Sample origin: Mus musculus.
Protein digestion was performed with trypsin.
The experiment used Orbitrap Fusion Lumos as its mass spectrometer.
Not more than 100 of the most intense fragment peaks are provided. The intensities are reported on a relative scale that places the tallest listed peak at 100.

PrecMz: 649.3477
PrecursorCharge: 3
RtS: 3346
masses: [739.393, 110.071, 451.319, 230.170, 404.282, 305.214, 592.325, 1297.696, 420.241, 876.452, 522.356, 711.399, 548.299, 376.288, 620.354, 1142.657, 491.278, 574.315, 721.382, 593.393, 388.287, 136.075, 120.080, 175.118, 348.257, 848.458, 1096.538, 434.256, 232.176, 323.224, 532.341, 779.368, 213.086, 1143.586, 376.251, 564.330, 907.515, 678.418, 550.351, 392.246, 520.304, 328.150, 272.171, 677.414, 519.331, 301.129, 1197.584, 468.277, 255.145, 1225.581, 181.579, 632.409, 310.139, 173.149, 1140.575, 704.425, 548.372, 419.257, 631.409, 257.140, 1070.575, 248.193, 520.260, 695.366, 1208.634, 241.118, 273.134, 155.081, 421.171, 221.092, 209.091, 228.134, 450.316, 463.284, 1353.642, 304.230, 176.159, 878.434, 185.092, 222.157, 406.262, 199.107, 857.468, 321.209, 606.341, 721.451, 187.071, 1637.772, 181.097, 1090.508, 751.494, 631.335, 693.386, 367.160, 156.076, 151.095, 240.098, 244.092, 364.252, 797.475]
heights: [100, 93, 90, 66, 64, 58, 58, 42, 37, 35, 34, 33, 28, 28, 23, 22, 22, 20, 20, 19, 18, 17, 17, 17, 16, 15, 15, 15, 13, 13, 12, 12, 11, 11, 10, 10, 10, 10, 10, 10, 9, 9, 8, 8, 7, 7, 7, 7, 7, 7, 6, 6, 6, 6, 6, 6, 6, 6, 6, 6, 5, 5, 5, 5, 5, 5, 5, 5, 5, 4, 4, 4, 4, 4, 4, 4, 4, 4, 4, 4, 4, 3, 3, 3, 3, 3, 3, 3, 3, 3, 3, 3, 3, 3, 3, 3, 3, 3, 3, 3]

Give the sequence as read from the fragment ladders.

The precursor at m/z 649.3477, charge 3+, has a neutral mass of 1945.021 Da.

The y series goes from the C-terminus, and its starting value is water plus a proton (19.018):
y1 451.319: +432.301 = K(+304.21)
y2 522.356: +71.037 = A
y3 593.393: +71.037 = A
y4 721.451: +128.058 = Q
y ion 907.515: +186.064 = a gap that fits W, or A + D, or E + G (order open)
y ion 1070.575: +163.060 = Y
Taking the last y ion from MH+ leaves 875.45 = an unread stretch

Starting from a proton (1.007), the b series reads from the N-terminus:
b1 420.241: +419.234 = D with the terminal +304.21
b2 491.278: +71.037 = A
b3 592.325: +101.047 = T
b4 739.393: +147.068 = F
b5 876.452: +137.059 = H
b7 1096.538: +220.086 = a gap that fits G + Y (order open)
b8 1225.581: +129.043 = E
b9 1353.642: +128.061 = Q
What is left from the last b ion to MH+ less water: 574.38 = an unread stretch

Joining the ladders at b 1096.538 and y 907.515: 57.02 = G

Sequence matched: [TMTpro]-DATFHYGEQAAK[TMTpro] (theoretical mass 1945.019 Da).

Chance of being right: 0.99
Annotation: 110.071 -> immonium H, 120.080 -> immonium F, 136.075 -> immonium Y, 187.071 -> int GE, 221.092 -> int YG, 273.134 -> int HY-CO, 301.129 -> int HY, 305.214 -> whole tag, 392.246 -> a1, 420.241 -> b1, 451.319 -> y1, 463.284 -> a2, 491.278 -> b2, 520.260 -> b6 2+, 522.356 -> y2, 564.330 -> a3, 574.315 -> b3-H2O, 592.325 -> b3, 593.393 -> y3, 704.425 -> y4-NH3, 711.399 -> a4, 721.382 -> b4-H2O, 721.451 -> y4, 739.393 -> b4, 848.458 -> a5, 876.452 -> b5, 907.515 -> y6, 1070.575 -> y7, 1096.538 -> b7, 1197.584 -> a8, 1225.581 -> b8, 1353.642 -> b9